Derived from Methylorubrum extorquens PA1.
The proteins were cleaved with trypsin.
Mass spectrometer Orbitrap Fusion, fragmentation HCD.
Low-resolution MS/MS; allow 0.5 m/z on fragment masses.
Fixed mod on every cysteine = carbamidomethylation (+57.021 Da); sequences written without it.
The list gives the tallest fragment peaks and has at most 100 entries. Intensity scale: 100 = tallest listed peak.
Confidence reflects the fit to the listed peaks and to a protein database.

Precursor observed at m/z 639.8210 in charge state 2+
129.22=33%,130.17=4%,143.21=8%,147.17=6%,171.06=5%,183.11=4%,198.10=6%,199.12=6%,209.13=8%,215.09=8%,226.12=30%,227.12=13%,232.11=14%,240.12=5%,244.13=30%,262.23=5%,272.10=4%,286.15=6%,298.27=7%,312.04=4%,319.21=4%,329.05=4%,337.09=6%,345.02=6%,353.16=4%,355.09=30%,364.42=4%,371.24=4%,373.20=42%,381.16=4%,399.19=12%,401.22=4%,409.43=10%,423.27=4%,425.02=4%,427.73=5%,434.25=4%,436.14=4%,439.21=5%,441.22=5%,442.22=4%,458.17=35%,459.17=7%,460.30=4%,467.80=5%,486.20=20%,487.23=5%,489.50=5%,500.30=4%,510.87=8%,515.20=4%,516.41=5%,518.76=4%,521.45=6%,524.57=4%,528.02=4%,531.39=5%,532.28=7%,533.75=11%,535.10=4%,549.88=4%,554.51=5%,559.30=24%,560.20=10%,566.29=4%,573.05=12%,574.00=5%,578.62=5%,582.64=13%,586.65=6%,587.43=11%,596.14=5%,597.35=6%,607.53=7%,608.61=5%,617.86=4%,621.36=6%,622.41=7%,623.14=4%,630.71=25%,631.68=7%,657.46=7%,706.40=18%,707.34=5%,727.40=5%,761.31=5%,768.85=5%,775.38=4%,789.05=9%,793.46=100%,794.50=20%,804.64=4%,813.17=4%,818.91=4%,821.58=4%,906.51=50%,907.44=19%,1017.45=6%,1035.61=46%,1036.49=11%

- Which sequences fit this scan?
  DKEISFTPEGR
Match confidence: 99%

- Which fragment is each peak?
  232.11: y2, 458.17: y4, 559.30: y5, 706.40: y6, 793.46: y7, 906.51: y8, 1035.61: y9, 582.64: y10^2, 244.13: b2, 373.20: b3, 486.20: b4, 215.09: y2-NH3, 441.22: y4-NH3, 775.38: y7-H2O, 226.12: b2-H2O, 355.09: b3-H2O, 630.71: precursor-H2O^2, 459.17: y4 isotope, 487.23: b4 isotope, 560.20: y5 isotope, 707.34: y6 isotope, 794.50: y7 isotope, 907.44: y8 isotope, 1036.49: y9 isotope

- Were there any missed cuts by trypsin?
  The count is 1, after K2.

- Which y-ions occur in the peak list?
  y2, y4, y5, y6, y7, y8, y9 and y10.